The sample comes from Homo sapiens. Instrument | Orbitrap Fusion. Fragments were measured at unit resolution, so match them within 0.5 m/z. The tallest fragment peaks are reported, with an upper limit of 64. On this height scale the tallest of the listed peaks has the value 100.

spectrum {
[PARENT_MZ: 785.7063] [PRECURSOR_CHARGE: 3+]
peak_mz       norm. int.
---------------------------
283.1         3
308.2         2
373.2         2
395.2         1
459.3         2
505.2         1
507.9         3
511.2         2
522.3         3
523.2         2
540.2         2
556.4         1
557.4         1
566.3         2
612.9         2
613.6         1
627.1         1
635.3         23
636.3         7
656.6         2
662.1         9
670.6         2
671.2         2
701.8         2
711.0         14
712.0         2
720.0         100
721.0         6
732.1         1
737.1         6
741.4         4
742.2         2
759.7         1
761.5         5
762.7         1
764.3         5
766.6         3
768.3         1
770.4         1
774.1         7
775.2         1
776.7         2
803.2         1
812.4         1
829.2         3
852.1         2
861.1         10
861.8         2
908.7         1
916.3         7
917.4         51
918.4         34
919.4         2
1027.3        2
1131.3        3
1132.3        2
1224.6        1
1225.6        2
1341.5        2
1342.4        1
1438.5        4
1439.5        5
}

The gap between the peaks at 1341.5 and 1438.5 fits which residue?
The step is 97.0; proline (P) has residue mass 97.1 and matches it.

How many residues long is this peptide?
Its length is 19 residues.

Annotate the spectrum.
b2: 522.3
y4: 540.2
b9++: 612.9
b3: 635.3
b3 M+1: 636.3
y12-H2O++: 662.1
y13++: 720.0
y7: 829.2
y16++: 861.1
y8: 916.3
b6 or y17++: 917.4
y9-NH3: 1027.3
y10: 1131.3
y10 M+1: 1132.3
b9: 1224.6
y12: 1341.5
y12 M+1: 1342.4
y13: 1438.5
y13 M+1: 1439.5

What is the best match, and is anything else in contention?
[TMT6plex]-EYIPGQPPLSQSSDSS[Phospho]PTR (95%)

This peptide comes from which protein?
Bifunctional glutamate/proline--tRNA ligase (EPRS1, P07814), residues 871 to 889.

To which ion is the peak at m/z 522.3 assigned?
For m/z 522.3, the assignment is b2: the first 2 residues (EY), charge 1+.

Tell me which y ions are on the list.
y4, y7, y8, y10, y12, y13 and y16.

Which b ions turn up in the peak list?
b2, b3 and b9.